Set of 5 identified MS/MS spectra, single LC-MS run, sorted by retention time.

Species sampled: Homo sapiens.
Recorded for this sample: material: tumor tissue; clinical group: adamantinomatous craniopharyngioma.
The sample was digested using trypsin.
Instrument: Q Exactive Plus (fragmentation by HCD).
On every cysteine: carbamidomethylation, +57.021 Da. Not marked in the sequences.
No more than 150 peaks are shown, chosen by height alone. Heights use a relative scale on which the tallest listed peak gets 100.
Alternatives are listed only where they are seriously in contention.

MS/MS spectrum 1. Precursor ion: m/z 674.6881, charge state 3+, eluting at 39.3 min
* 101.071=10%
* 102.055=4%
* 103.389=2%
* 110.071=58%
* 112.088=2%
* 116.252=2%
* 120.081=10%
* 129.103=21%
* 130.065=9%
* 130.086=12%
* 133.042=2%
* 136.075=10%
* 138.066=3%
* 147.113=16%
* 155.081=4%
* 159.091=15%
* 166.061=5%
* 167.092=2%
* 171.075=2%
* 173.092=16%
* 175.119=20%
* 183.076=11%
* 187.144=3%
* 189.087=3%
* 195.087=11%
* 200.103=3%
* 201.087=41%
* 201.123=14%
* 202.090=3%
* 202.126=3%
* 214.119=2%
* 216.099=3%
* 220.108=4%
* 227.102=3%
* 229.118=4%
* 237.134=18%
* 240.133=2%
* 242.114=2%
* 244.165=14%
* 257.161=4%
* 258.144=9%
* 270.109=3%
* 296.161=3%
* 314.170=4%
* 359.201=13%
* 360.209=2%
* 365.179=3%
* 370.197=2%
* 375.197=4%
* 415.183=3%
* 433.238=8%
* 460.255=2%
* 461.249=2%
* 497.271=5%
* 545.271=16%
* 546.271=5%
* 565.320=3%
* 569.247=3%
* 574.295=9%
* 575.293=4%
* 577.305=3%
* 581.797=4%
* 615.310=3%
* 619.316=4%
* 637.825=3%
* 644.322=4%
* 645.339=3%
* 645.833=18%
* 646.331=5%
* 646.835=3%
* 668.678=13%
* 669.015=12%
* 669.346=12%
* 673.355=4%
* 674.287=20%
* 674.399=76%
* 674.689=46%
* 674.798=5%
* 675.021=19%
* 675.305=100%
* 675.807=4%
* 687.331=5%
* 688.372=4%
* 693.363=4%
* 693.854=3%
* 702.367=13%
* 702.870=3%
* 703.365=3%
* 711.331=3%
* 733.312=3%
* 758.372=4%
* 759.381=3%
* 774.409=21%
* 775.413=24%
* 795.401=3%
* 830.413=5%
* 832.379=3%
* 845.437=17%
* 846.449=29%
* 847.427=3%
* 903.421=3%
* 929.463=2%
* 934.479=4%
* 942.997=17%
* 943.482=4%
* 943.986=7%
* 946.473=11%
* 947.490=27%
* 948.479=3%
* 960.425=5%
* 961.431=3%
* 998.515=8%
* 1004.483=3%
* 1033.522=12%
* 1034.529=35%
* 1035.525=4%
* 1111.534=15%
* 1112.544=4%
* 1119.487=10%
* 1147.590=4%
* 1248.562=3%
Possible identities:
- HGTLRPGVTNEQLWSAQK | 99%
Fragment annotation: immonium Q 101.071, immonium E 102.055, immonium H 110.071, immonium R-NH3 112.088, y1-H2O 129.103, y1-NH3 130.086, y1 147.113, immonium W 159.091, a2 167.092, b2 195.087, y2-H2O 257.161, y2-NH3 258.144, y4 433.238, b9++ 460.255, b5 565.320, b11++ 581.797, y5 619.316, b6-NH3 645.339, b12++ 645.833, b12++ iso1 646.331, b12++ iso2 646.835, precursor-H2O+++ 668.678, precursor-H2O+++ iso1 669.015, precursor-H2O+++ iso2 669.346, precursor+++ 674.689, precursor+++ iso1 675.021, b13-H2O++ 693.363, b13-NH3++ 693.854, b13++ 702.367, b13++ iso1 702.870, b14++ 795.401, b15-NH3++ 830.413, b17-H2O++ 929.463, y17-NH3++ 934.479, y17++ 942.997

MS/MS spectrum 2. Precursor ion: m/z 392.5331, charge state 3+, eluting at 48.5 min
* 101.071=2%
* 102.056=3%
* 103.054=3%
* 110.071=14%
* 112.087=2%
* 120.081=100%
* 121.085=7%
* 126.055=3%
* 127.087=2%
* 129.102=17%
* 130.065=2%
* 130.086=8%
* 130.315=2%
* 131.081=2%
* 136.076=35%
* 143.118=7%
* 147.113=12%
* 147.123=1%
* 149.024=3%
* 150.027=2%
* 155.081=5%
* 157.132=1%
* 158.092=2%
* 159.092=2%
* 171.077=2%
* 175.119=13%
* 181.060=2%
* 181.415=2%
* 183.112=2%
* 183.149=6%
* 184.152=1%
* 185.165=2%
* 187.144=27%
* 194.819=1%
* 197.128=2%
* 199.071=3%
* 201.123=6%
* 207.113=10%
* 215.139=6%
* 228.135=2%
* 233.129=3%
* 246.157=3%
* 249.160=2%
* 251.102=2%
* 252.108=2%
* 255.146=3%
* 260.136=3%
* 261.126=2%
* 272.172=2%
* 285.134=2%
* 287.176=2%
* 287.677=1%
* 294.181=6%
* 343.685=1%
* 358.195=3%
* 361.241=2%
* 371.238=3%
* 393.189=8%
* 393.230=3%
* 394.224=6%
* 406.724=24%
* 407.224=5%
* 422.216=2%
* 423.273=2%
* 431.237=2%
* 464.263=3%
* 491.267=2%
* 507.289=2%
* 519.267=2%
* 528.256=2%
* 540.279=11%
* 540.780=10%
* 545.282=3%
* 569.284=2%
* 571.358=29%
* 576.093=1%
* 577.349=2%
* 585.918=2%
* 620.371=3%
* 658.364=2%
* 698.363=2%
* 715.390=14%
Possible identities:
- ESFPGLNHFK | 99%
Fragment annotation: a1 102.056, immonium H 110.071, immonium F 120.081, immonium F iso1 121.085, int. PG-CO 127.087, y1-H2O 129.102, y1-NH3 130.086, y1 147.113, int. PG 155.081, b2-H2O 199.071, int. LN 228.135, int. NH 252.108, int. HF 285.134, y2 294.181, y6++ 358.195, y7++ 406.724, y7++ iso1 407.224, int. GLNH 422.216, y3 431.237, int. PGLNH 519.267, y4-NH3 528.256, y4 545.282, y5 658.364, y6-NH3 698.363, y6 715.390

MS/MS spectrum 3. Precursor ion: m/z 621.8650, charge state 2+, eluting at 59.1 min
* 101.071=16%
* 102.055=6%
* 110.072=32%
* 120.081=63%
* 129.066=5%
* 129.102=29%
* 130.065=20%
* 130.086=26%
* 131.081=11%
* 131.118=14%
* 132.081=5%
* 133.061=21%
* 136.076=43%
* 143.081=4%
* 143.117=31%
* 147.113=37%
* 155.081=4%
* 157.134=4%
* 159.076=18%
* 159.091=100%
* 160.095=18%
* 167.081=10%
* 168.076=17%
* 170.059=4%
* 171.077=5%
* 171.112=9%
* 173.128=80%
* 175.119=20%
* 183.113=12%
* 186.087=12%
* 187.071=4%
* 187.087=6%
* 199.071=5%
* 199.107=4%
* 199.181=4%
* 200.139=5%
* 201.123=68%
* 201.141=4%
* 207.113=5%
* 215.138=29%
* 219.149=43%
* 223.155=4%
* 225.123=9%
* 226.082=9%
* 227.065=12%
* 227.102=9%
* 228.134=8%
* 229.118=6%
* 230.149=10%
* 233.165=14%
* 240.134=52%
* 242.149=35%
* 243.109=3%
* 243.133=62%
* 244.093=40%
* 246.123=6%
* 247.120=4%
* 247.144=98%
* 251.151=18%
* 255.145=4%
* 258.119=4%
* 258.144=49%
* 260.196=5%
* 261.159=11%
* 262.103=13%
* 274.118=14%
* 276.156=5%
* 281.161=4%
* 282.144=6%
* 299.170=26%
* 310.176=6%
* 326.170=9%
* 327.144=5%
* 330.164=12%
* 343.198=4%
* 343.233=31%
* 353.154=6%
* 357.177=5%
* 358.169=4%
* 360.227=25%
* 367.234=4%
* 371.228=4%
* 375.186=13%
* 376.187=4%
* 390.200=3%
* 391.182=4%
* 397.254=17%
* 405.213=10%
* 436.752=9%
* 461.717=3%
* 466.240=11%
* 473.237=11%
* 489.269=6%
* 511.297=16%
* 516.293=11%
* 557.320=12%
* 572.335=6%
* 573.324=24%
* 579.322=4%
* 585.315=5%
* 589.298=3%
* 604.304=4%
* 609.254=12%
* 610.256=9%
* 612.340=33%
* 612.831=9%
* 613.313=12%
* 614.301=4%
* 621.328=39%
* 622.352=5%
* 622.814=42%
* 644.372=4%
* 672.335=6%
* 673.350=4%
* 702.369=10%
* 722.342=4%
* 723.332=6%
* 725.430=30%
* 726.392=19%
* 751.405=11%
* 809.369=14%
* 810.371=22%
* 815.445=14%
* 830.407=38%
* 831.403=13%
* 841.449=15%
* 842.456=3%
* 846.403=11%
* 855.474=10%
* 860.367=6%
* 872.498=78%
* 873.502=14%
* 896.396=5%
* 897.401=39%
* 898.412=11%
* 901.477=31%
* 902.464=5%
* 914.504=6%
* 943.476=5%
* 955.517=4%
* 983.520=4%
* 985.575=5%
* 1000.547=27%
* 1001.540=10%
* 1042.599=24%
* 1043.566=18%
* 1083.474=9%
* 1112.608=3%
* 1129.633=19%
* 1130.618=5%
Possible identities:
- ISGIFLTNHIK | 99%
Fragment annotation: immonium H 110.072, immonium F 120.081, y1-H2O 129.102, y1-NH3 130.086, y1 147.113, a2 173.128, b2-H2O 183.113, b2 201.123, a3 230.149, b3-H2O 240.134, b3 258.144, y2 260.196, a4 343.233, int. TNH 353.154, b4 371.228, y3 397.254, int. SGIF 405.213, y7++ 436.752, int. LTNH 466.240, y4 511.297, y5 612.340, y6 725.430, y7-NH3 855.474, y7 872.498, y7 iso1 873.502, b9 983.520, y8 985.575, y9 1042.599, y10-NH3 1112.608, y10 1129.633
Probably mixed in: ASWSSLSMDEK/2 at m/z 620.78, with b2 159.076, y2 276.156, y3 391.182, y5 609.254, y7 809.369, y8 896.396

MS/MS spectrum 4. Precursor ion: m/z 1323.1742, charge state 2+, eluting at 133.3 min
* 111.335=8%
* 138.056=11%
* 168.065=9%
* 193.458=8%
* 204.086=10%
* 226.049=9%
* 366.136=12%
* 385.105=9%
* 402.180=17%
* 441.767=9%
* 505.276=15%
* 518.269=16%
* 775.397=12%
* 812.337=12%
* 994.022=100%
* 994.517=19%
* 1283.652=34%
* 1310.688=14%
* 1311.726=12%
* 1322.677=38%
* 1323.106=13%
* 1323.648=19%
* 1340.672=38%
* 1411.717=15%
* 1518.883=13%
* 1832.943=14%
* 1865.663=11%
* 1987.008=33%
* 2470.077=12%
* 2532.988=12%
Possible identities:
- CLQLGSPGPGPVAAGPGPASVSGLAAGSGR | 90%
Fragment annotation: b3 402.180, int. PGPGPV 505.276, y6 518.269, y9 775.397, y24++ 994.022, y24++ iso1 994.517, y15 1283.652, y16 1340.672, y17 1411.717, y22 1832.943, y24 1987.008

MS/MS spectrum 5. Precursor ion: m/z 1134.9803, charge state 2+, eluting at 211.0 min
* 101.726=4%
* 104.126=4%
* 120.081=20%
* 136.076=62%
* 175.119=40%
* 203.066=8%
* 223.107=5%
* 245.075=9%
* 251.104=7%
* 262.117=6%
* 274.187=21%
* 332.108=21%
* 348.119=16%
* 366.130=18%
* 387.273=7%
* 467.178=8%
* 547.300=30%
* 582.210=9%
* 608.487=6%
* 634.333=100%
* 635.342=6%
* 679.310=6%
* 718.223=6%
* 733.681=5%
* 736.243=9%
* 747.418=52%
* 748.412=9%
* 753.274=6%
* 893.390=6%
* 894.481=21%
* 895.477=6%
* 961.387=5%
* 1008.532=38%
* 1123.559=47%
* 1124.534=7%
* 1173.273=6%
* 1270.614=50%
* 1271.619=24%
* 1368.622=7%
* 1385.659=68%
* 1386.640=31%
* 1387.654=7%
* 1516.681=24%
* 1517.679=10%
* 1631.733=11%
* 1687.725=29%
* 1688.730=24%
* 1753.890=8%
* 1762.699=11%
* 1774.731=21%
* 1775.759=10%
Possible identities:
- YSDESGNMDFDNFISCLVR | 99%
Fragment annotation: immonium F 120.081, immonium Y 136.076, y1 175.119, int. SD 203.066, a2 223.107, int. DE 245.075, b2 251.104, int. NF 262.117, y2 274.187, int. SDE 332.108, b3-H2O 348.119, b3 366.130, y3 387.273, y4 547.300, b5 582.210, y5 634.333, y5 iso1 635.342, b7-NH3 736.243, y6 747.418, b7 753.274, y7 894.481, y7 iso1 895.477, y8 1008.532, y9 1123.559, y10 1270.614, y10 iso1 1271.619, y11-NH3 1368.622, y11 1385.659, y12 1516.681, y12 iso1 1517.679, y14 1687.725, y14 iso1 1688.730